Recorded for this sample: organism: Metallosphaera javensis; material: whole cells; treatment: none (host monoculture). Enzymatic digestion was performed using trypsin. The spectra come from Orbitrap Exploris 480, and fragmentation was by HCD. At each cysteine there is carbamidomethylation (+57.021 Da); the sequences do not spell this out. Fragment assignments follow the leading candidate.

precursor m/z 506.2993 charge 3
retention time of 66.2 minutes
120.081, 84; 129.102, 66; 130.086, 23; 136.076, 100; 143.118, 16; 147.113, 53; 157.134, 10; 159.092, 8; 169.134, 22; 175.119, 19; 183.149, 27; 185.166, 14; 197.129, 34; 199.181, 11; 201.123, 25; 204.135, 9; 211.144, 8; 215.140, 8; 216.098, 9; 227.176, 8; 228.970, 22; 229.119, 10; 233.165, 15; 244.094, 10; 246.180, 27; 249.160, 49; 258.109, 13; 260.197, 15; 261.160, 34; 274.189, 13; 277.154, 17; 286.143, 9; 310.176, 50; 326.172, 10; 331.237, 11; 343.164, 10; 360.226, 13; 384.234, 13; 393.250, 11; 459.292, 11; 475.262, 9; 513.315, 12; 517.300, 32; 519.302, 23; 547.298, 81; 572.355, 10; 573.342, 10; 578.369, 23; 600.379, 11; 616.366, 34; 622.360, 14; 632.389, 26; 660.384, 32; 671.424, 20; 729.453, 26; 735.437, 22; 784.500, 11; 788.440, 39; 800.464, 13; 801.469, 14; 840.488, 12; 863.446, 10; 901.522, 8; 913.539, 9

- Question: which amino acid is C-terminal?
  That is lysine (K).

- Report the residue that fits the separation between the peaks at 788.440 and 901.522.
  Observed 113.082, residue mass 113.084, matched to leucine or isoleucine (L/I).

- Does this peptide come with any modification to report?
  Nope.

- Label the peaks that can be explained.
  147.113 y1, 260.197 y2, 331.237 y3, 517.300 y5, 616.366 y6, 729.453 y7, 384.234 b4, 547.298 b5, 660.384 b6, 788.440 b7, 901.522 b8, 129.102 y1-H2O, 130.086 y1-NH3, 840.488 y8-NH3, 519.302 a5, 632.389 a6, 258.109 ADA internal, 136.076 Y immonium

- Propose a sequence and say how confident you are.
  RLGGYLQLVADALK [high]

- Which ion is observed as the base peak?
  The peak at m/z 136.076 comes from Y immonium, that is, the immonium ion of tyrosine.

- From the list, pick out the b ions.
  b4, b5, b6, b7 and b8.

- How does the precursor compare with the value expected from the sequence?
  The computed m/z is 506.2997; the error is therefore -0.8 ppm.